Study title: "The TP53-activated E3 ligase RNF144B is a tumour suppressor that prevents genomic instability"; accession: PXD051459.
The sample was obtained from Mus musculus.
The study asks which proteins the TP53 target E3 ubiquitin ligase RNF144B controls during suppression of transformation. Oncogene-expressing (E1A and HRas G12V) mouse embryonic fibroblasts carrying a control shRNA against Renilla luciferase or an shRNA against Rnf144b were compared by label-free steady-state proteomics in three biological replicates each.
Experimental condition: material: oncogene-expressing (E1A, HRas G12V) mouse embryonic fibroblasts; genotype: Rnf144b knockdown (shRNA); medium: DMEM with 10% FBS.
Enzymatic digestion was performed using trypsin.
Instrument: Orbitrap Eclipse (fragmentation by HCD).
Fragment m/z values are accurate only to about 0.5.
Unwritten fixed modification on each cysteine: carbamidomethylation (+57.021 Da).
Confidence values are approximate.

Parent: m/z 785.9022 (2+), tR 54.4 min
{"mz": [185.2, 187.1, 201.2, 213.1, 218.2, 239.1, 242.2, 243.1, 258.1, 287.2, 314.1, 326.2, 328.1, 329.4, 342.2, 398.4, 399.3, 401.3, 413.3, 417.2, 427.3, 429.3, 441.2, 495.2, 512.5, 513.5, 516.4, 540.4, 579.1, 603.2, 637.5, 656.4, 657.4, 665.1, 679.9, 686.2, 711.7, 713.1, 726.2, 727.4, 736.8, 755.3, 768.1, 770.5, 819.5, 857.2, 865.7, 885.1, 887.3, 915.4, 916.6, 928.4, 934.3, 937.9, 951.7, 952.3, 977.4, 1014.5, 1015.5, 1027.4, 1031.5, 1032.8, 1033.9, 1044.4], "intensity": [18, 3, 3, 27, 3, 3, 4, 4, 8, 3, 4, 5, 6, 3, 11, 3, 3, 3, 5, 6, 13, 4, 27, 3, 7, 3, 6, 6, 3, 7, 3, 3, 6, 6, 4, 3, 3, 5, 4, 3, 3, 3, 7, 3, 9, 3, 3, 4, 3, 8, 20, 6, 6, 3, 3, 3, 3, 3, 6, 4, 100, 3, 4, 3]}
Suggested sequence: VLLDVPDSEGEAQAK (confidence 99%)
Modifications: none; Elemental formula: C67H111N17O26; Calculated mass: 1569.7886 Da; Backbone bonds with an ion: 9 of 14; Protein match: 3-hydroxyacyl-CoA dehydrogenase type-2 (Hsd17b10, A2AFQ2); Protein positions: 38-52; Taxon: Mus musculus; Precursor neutral mass: 1569.790 Da
Fragment annotation: y10 1031.5; b2 213.1; b4 441.2; a2 185.2; y8 819.5; y6 603.2; b5 540.4; y4 417.2; a4 413.3; b3 326.2; y10-NH3 1014.5; y2-NH3 201.2; y2 218.2; b6 637.5